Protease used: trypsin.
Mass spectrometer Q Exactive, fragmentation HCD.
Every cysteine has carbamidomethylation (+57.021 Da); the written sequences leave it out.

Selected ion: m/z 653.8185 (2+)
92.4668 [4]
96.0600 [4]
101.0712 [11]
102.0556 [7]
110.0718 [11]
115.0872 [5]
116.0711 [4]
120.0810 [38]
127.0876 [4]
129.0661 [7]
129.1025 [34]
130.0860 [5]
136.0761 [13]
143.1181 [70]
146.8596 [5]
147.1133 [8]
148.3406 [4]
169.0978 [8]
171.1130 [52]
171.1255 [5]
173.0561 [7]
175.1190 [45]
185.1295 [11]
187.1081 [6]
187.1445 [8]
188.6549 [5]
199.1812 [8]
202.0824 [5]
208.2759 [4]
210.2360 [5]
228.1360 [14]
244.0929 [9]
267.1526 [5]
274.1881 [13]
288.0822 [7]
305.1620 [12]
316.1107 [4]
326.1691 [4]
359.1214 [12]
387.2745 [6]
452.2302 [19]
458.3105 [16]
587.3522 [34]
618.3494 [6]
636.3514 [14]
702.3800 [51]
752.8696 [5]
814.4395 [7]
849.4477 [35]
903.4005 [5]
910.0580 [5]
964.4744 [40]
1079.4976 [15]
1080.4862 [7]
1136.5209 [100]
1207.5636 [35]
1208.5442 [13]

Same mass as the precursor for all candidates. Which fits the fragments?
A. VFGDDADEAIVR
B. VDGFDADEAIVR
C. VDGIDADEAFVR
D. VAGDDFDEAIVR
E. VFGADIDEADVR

D

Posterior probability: 99%
Fragment assignments: 175.12 y1 | 274.19 y2 | 387.27 y3 | 458.31 y4 | 587.35 y5 | 702.38 y6 | 849.45 y7 | 964.47 y8 | 1079.50 y9 | 1136.52 y10 | 1207.56 y11 | 171.11 b2 | 228.14 b3 | 143.12 a2 | 101.07 int(AG-CO) | 129.07 int(AG) | 173.06 int(GD) | 185.13 int(AI) | 244.09 int(AGD) | 288.08 int(GDD) | 359.12 int(AGDD) | 102.06 imm. E | 120.08 imm. F